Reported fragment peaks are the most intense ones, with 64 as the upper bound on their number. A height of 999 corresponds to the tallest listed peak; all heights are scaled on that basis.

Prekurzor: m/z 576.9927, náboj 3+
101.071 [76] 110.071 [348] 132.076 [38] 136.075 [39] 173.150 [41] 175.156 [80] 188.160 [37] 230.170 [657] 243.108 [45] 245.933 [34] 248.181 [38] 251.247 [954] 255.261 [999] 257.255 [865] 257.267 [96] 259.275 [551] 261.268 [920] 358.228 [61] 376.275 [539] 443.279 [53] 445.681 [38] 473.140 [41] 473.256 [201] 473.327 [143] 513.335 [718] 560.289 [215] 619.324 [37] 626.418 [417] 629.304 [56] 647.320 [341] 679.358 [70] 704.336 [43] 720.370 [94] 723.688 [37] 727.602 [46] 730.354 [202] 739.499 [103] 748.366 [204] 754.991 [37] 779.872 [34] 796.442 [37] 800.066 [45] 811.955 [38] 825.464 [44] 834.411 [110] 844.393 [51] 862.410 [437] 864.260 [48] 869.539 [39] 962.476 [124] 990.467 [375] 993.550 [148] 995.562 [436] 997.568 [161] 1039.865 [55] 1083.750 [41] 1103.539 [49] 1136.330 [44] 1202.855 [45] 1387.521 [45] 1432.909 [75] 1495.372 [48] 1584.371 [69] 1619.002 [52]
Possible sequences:
- [TMT6plex]-QDSSTNQLIHK[TMT6plex]	firm
Calculated mass: 1727.9572 Da; Matched intensity: 44%; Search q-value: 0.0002; From protein: Fumarylacetoacetase-like C-terminal domain-containing protein (MGAL_10B070007, A0A8B6EHT6); Protein positions: 219-229; Organism: Mytilus galloprovincialis; Order not shown by the fragments: none
Identified fragments: {"101.071": "immonium Q", "110.071": "immonium H", "230.170": "intact tag", "358.228": "b1", "376.275": "y1", "473.256": "b2", "513.335": "y2", "560.289": "b3", "619.324": "a4", "626.418": "y3", "629.304": "b4-18", "647.320": "b4", "720.370": "a5", "730.354": "b5-18", "739.499": "y4", "748.366": "b5", "834.411": "a6", "844.393": "b6-18", "862.410": "b6", "962.476": "a7", "990.467": "b7"}

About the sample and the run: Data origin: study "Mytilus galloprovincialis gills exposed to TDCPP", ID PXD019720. The sample under study is from Mytilus galloprovincialis. The peptides come from proteins digested with trypsin. Instrument for these spectra: LTQ Orbitrap Elite.